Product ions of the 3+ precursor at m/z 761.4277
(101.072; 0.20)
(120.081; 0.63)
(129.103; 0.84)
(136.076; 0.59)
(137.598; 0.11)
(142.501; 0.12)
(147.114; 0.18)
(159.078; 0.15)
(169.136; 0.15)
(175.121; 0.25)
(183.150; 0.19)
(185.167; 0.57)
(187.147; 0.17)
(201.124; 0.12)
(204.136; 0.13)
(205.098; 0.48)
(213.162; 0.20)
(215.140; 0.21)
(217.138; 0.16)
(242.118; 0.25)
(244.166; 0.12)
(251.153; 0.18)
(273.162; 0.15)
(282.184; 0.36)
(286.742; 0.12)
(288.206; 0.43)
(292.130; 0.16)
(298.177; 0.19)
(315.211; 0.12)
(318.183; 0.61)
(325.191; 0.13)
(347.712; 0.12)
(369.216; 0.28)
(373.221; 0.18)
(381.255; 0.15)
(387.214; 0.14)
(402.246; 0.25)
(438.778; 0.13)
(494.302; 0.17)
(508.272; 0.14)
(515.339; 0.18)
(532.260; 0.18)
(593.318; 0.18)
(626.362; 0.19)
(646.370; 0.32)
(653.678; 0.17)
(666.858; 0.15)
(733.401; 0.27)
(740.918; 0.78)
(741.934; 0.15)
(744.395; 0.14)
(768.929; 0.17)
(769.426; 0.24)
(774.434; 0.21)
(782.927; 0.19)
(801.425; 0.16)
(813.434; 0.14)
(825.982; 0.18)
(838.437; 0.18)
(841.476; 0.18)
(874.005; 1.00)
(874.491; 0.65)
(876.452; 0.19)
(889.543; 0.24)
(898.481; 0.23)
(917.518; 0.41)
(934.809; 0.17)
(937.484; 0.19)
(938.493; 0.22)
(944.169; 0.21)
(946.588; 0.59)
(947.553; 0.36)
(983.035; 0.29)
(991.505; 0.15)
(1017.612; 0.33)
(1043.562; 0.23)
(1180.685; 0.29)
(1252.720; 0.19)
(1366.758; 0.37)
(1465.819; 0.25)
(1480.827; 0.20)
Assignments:
m/z 147.114: y1
m/z 204.136: y3++
m/z 494.302: y4
m/z 889.543: y8
m/z 946.588: y9
m/z 1017.612: y10
m/z 1180.685: y11
m/z 626.362: y12++
m/z 1366.758: y13
m/z 1465.819: y14
m/z 733.401: y14++
m/z 768.929: y15++
m/z 874.005: y17++
m/z 917.518: y18++
m/z 983.035: y19++
m/z 205.098: b2
m/z 318.183: b3
m/z 938.493: b19++
m/z 129.103: y1-H2O
m/z 898.481: b9-H2O
m/z 282.184: internal PLA
m/z 292.130: internal YAG
m/z 298.177: internal SPL
m/z 325.191: internal GPGL
m/z 369.216: internal SPLA
m/z 381.255: internal PLAV
m/z 120.081: Imm-F
m/z 136.076: Imm-Y
m/z 769.426: y15++ 13C
Rank 1: FGLMSPLAVDAYAGPGLKSFLK (confidence 0.90)
Formula: C108H168N24O28S | Calculated mass: 2281.2181 Da | Matched intensity: 48% | Bonds covered: 15 of 21 | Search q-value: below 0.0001 | Source protein: Carbon monoxide dehydrogenase (DEACI_1305, A0A8S0WZ83) | Position in protein: 505-526 | Protein's organism: Acididesulfobacillus acetoxydans | Precursor neutral mass: 2281.261 Da | Stretches of unproven order: F1-G2, P6-L7, P15-K18, F20-L21

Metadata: The sample derives from Acididesulfobacillus acetoxydans. Sample conditions: strain: DSM 29876; material: cells; medium: anoxic basal medium with glycerol and yeast extract; time: mid-exponential phase; treatment: nitrate as electron acceptor (20 mM nitrate). Enzyme used for proteolysis: trypsin. Setup: Orbitrap Exploris 480, HCD.